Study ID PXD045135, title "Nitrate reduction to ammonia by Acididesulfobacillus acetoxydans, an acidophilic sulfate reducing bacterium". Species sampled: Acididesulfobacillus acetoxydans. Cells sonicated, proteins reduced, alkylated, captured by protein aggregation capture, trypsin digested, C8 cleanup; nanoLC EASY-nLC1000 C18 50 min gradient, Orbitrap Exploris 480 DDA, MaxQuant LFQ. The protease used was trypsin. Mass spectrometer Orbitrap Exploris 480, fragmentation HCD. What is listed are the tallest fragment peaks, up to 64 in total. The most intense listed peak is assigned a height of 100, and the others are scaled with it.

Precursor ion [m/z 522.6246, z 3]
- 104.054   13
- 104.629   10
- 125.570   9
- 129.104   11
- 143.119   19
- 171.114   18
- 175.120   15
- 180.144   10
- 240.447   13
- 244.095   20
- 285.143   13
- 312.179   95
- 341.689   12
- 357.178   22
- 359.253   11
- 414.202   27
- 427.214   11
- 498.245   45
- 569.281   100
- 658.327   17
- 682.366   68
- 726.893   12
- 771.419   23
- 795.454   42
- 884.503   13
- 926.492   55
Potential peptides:
* IGLNEIMLLAADHR: 0.99
Formula: C68H116N20O20S
Calculated mass: 1564.8395 Da
Error: +7.9 ppm
Intensity explained: 88%
Backbone bonds with an ion: 10 of 13
Source protein: Uncharacterized protein (DEACI_0170, A0A8S0W9T6)
Protein's organism: Acididesulfobacillus acetoxydans
Fragment annotation: M immonium (104.054), a2 (143.119), b2 (171.114), y1 (175.120), internal NE (244.095), y5(2+) (285.143), y2 (312.179), y6(2+) (341.689), internal LNE (357.178), internal GLNE (414.202), y3 (427.214), y4 (498.245), y5 (569.281), y6 (682.366), y13(2+) (726.893), b7 (771.419), y7 (795.454), b8 (884.503), y8 (926.492)